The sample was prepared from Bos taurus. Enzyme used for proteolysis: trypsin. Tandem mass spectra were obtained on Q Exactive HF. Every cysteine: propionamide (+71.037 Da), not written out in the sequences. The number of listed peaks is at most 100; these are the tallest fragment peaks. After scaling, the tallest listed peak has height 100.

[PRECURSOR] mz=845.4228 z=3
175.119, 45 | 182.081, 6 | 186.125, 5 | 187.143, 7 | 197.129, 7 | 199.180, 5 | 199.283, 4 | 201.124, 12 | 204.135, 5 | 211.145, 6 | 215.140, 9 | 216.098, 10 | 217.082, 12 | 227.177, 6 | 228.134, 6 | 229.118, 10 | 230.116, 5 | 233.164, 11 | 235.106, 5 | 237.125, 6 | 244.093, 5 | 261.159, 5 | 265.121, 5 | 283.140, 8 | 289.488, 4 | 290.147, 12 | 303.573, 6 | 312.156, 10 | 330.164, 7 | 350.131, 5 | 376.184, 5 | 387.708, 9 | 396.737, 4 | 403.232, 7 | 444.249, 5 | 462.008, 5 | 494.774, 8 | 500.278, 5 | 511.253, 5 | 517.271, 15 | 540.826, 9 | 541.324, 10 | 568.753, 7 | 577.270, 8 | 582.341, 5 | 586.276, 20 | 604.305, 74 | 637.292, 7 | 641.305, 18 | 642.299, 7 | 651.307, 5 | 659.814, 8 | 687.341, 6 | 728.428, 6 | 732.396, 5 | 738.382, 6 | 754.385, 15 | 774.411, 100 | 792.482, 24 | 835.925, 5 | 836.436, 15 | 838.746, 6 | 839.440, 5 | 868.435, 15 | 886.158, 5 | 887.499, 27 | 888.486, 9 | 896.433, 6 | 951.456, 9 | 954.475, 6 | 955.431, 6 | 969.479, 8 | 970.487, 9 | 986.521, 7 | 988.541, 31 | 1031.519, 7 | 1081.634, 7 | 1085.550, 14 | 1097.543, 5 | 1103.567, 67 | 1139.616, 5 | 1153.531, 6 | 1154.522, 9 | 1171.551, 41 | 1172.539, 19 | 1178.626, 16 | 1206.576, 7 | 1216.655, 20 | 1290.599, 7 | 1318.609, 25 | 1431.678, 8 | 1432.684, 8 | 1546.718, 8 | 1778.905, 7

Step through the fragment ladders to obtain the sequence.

Precursor record: m/z 845.4228 | charge 3+ | neutral mass 2533.247 Da.

y ladder (C-terminus first), start = water + proton (19.018):
y1 175.119: +156.101 = R
y2 290.147: +115.028 = D
y3 403.232: +113.085 = L/I
y4 517.271: +114.039 = N
y5 604.305: +87.034 = S
y? 774.411: +170.106 = a gap consistent with A + V, or G + L/I
y? 887.499: +113.088 = L/I
y? 988.541: +101.042 = T
y? 1103.567: +115.026 = D
y? 1216.655: +113.088 = L/I
From the last y ion up to MH+: 1317.60 = a gap, left open

b-ion series, N-terminus onward, starting at 1.007 (a proton):
b2 228.134: +227.127 = a gap consistent with A + R, or L/I + N, or Q + V
b? 641.305: +413.171 = a gap, left open
b? 754.385: +113.080 = L/I
b? 868.435: +114.050 = N
b? 969.479: +101.044 = T
b? 1171.551: +202.072 = a gap consistent with A + M, or D + S
b? 1318.609: +147.058 = F
b? 1431.678: +113.069 = L/I
b? 1546.718: +115.040 = D

Together the steps give (227.127 Da)(413.171 Da)LNT(202.072 Da)FLDTL(170.106 Da)SNLDR, with each open stretch written as its mass. L is written for L/I.

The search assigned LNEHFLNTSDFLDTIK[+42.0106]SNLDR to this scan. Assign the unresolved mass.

LN weighs 227.127, for the gap of 227.127.
EHF weighs 413.170, for the gap of 413.171.
SD weighs 202.059, for the gap of 202.072.
K[+42.0106] weighs 170.106, for the gap of 170.106.
The peptide's calculated mass is 2533.245 Da.

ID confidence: 0.90
Peaks accounted for: 175.119 = y1+ +R, 290.147 = y2+ +D, 403.232 = y3+ +L, 517.271 = y4+ +N, 604.305 = y5+ +S, 774.411 = y6+ +K[+42.0106], 387.708 = y6++, 887.499 = y7+ +I, 444.249 = y7++, 988.541 = y8+ +T, 494.774 = y8++, 1103.567 = y9+ +D, 1216.655 = y10+ +L, 228.134 = b2+ +LN, 641.305 = b5+ +EHF, 754.385 = b6+ +L, 868.435 = b7+ +N, 969.479 = b8+ +T, 1171.551 = b10+ +SD, 586.276 = b10++, 1318.609 = b11+ +F, 659.814 = b11++, 1431.678 = b12+ +L, 1546.718 = b13+ +D, 1085.550 = y9-H2O+, 312.156 = b5-H2O++, 951.456 = b8-H2O+, 1153.531 = b10-H2O+, 1154.522 = b10-NH3+, 577.270 = b10-H2O++, 187.143 = internal-TI-CO, 197.129 = internal-TI-H2O, 201.124 = internal-LD-CO, 215.140 = internal-TI, 216.098 = internal-NT, 217.082 = internal-DT, 229.118 = internal-LD, 233.164 = internal-FL-CO, 244.093 = internal-NE, 261.159 = internal-FL, 330.164 = internal-LDT, 376.184 = internal-DFL, 970.487 = b8+ 13C, 1432.684 = b12+ 13C